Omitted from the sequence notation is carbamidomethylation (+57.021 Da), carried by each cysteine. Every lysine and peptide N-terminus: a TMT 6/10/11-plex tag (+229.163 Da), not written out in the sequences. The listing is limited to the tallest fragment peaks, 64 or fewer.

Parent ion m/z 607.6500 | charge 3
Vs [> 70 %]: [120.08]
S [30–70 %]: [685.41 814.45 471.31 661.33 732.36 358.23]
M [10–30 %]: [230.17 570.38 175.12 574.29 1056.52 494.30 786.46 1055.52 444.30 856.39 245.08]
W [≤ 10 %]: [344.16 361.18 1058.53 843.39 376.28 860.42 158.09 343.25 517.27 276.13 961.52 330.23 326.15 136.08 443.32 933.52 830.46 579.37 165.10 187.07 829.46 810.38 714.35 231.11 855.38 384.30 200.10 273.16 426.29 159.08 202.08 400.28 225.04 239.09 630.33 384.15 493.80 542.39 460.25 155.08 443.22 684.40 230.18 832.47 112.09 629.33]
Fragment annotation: 175.12 is y1 +R, 361.18 is y3 +GE, 460.25 is y4 +V, 517.27 is y5 +G, 574.29 is y6 +G, 661.33 is y7 +S, 732.36 is y8 +A, 860.42 is y9 +Q, 358.23 is b1 +Q, 471.31 is b2 +L, 570.38 is b3 +V, 685.41 is b4 +D, 814.45 is b5 +E, 961.52 is b6 +F, 158.09 is y1-NH3, 344.16 is y3-NH3, 443.22 is y4-NH3, 714.35 is y8-H2O, 843.39 is y9-NH3, 330.23 is a1, 443.32 is a2, 542.39 is a3, 786.46 is a5, 933.52 is a6, 159.08 is int(AS), 187.07 is int(GE), 200.10 is int(QA), 202.08 is int(SGG), 245.08 is int(DE), 276.13 is int(FQ), 112.09 is imm. R-NH3, 120.08 is imm. F, 230.17 is cleaved tag
Putative peptide: QLVDEFQASGGVGER [99%]
Mods: only the fixed ones; Theoretical neutral mass: 1819.9267 Da; Precursor error: +0.8 ppm; Matched intensity: 77%; Backbone bonds with an ion: 13 of 14; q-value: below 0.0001; Neutral mass: 1819.928 Da

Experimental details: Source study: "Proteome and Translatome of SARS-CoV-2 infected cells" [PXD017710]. Origin (species): Homo sapiens. Experimental condition: run type: fraction series; material: cells; fraction: 2. Protein digestion was performed with trypsin. Instrument: Q Exactive HF (fragmentation by HCD).